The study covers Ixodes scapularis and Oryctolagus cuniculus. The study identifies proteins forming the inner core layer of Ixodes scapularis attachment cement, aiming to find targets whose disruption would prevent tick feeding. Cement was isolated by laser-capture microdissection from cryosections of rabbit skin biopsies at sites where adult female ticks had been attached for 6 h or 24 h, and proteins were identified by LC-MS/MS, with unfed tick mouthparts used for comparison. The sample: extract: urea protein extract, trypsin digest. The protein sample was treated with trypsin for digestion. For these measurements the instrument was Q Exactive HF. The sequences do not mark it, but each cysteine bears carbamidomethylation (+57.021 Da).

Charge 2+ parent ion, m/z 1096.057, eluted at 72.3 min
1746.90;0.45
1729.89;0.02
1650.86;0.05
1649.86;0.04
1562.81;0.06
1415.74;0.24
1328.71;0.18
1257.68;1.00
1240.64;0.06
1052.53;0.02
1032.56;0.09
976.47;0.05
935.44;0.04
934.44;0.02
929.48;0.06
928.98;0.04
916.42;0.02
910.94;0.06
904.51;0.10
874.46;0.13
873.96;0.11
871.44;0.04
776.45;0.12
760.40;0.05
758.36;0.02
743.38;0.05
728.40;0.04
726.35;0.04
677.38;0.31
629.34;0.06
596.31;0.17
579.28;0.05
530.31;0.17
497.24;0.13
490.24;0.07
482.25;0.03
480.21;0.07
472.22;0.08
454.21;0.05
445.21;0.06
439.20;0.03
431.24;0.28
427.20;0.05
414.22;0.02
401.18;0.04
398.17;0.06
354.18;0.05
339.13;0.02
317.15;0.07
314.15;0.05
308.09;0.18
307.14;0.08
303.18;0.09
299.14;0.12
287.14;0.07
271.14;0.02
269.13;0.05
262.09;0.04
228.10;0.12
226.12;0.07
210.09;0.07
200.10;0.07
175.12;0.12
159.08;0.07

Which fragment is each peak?
175.12: y1 +R
303.18: y2 +Q
431.24: y3 +Q
530.31: y4 +V
677.38: y5 +F
776.45: y6 +V
904.51: y7 +Q
1032.56: y8 +Q
1257.68: y10 +PQ
629.34: y10^2
1328.71: y11 +A
1415.74: y12 +S
1562.81: y13 +F
1649.86: y14 +S
1746.90: y15 +P
873.96: y15^2
159.08: b2 +AS
317.15: b4 +SA
445.21: b5 +Q
934.44: b10
414.22: y3-NH3
1240.64: y10-NH3
1729.89: y15-NH3
928.98: y16-H2O^2
929.48: y16-NH3^2
228.10: b3-H2O
299.14: b4-H2O
427.20: b5-H2O
758.36: b8-H2O
916.42: b10-H2O
200.10: int(AQ)
226.12: int(QP)
269.13: int(SAQ-H2O)
287.14: int(SAQ)
354.18: int(PQQ)
490.24: int(PSFSA)
874.46: y15^2+i
1650.86: y14+i

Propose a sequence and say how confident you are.
#1 ASSAQPSFSAPQQQVFVQQR (0.99)

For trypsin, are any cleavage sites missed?
No site was missed.

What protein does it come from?
Cuticular protein, putative (8028330, B7PDK2, Ixodes scapularis), residues 136 to 155.

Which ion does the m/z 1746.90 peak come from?
What appears at m/z 1746.90 is y15, namely the last 15 residues (PSFSAPQQQVFVQQR), charge 1+.

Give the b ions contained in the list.
b2, b4, b5 and b10.